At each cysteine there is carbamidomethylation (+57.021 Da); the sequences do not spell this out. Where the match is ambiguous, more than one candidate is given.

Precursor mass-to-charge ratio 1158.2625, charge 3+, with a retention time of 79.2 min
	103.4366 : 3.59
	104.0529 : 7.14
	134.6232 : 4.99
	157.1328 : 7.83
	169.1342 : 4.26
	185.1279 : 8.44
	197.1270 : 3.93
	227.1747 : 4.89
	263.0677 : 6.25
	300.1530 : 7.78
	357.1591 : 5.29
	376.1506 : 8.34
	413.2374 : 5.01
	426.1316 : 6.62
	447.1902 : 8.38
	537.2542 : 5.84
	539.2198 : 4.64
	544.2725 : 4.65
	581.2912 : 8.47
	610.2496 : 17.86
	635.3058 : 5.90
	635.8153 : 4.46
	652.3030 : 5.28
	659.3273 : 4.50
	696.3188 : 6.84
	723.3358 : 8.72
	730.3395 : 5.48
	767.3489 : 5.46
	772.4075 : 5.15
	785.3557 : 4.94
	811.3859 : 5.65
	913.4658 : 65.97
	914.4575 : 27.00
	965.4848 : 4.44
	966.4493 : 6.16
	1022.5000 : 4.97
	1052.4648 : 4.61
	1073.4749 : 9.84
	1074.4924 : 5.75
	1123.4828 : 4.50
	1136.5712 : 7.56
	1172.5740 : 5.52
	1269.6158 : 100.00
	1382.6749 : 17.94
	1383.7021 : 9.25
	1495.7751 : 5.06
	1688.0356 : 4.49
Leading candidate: ALIDMYIEGIADLGEM[+15.9949]ILLLPVCPPEEKDAK, uncertain; or ALIDM[+15.9949]YIEGIADLGEMILLLPVCPPEEKDAK, outside chance
Protein: Glutathione S-transferase A1 (GSTA1, P08263)
Protein positions: 90-120
Protein's organism: Homo sapiens
Measured neutral mass: 3471.766 Da
Assignments for the leading candidate:
104.0529	imm M
157.1328	a2
169.1342	internal PV-CO
185.1279	b2
197.1270	internal PV
227.1747	internal LI
300.1530	internal IEG
357.1591	internal PVC
413.2374	b4
447.1902	internal LGEM[+15.9949]
537.2542	y9²⁺
544.2725	b5
581.2912	internal PPEEK
635.3058	y11²⁺
696.3188	internal PPEEKD
913.4658	y8
1073.4749	y9
1172.5740	y10
1269.6158	y11
1382.6749	y12
1383.7021	y25²⁺
1495.7751	y13

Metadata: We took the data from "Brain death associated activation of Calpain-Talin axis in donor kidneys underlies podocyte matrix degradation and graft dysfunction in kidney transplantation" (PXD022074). The analysed material came from Homo sapiens. The study asks whether proteolytic degradation of podocyte cytoskeletal proteins in kidneys donated after brain death relates to post-transplant graft dysfunction. Pooled donor kidney biopsies from suboptimal and good outcome groups were separated by SDS-PAGE, and gel lanes were cut into slices for protein topography and migration analysis (PROTOMAP). Each pool was run in two aliquot lanes. The sample: run type: fraction series; material: kidney cortex biopsy, pooled; fraction: gel slice 20. Digestion of the proteins employed trypsin. Measured on Q Exactive HF.